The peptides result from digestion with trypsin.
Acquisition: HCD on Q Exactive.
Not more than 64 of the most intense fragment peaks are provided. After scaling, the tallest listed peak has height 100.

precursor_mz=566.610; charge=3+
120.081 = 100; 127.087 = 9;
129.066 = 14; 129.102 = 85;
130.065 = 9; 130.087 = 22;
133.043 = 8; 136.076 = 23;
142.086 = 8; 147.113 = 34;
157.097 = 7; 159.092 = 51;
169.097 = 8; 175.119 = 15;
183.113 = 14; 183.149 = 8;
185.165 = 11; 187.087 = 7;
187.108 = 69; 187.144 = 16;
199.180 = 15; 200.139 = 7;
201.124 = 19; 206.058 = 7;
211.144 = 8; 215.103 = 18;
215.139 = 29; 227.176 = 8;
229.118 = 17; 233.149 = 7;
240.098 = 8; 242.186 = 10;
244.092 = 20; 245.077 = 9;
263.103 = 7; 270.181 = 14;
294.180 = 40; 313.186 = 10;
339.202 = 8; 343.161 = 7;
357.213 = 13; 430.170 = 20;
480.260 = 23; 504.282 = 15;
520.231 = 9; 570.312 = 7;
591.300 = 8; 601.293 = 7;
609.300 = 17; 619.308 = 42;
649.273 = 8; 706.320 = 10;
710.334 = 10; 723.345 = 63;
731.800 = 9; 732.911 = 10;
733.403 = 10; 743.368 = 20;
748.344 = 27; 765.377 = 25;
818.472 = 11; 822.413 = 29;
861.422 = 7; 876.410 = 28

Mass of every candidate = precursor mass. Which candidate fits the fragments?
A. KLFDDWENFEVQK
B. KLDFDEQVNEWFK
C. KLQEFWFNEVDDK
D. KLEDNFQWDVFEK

Option: B; peptide: KLDFDEQVNEWFK.

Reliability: 0.99
Assignments:
120.081,Imm-F
129.102,y1-H2O
130.087,y1-NH3
147.113,y1
159.092,Imm-W
201.124,int LD-CO
229.118,int LD
242.186,b2
244.092,int NE
245.077,int DE
263.103,int DF
294.180,y2
339.202,b3-H2O
343.161,int VNE
357.213,b3
430.170,int NEW
480.260,y3
504.282,b4
601.293,b5-H2O
609.300,y4
619.308,b5
706.320,y5-NH3
723.345,y5
748.344,b6
822.413,y6
876.410,b7